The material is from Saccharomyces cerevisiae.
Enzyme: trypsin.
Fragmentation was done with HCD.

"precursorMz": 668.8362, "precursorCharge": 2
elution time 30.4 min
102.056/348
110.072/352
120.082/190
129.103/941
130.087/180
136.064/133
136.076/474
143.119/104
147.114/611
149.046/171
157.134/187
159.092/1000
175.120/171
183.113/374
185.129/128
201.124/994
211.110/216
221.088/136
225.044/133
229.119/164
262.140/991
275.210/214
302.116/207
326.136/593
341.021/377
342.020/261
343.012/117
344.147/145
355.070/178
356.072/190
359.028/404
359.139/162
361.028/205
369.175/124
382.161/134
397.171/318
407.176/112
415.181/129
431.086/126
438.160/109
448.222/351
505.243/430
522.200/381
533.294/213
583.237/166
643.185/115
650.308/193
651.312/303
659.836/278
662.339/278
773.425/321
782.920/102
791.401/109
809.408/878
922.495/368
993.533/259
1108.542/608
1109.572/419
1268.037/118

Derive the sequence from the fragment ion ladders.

The precursor, m/z 668.8362 with charge state 2+, has neutral mass 1335.658 Da.

The y ions, taken from the C-terminus, build up from water plus a proton (19.018):
y1 147.114: +128.096 = K
y2 275.210: +128.096 = K
y4 533.294: +258.084 = tentatively E + E
y5 662.339: +129.045 = E
y6 809.408: +147.069 = F
y7 922.495: +113.087 = L/I
y8 993.533: +71.038 = A
Last y -> MH+ (whole peptide): 343.13 = a gap, left open

b ions, from the N-terminus, starting at a proton (1.007):
b2 229.119: +228.112 = a gap (could be D + L/I, or E + V, or M + P, in either order)
b3 344.147: +115.028 = D
b4 415.181: +71.034 = A

Reading, N- to C-terminus: [gap 228.112]DALFE[gap 258.084]KK (unresolved stretches are given as masses). L = Leu or Ile.

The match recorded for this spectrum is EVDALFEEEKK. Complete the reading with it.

Gap 228.112 -> EV (228.111)
Gap 258.084 -> EE (258.085)
Whole peptide: calculated 1335.656 Da, measured 1335.658.

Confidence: 99%
Ions assigned: [(201.124, "a2"), (129.103, "y1-H2O"), (809.408, "y6"), (147.114, "y1"), (326.136, "b3-H2O"), (922.495, "y7"), (102.056, "a1"), (397.171, "b4-H2O"), (659.836, "parent-H2O++"), (662.339, "y5"), (993.533, "y8"), (211.110, "b2-H2O"), (275.210, "y2"), (533.294, "y4"), (120.082, "F immonium"), (130.087, "y1-NH3"), (229.119, "b2"), (344.147, "b3"), (415.181, "b4"), (791.401, "y6-H2O")]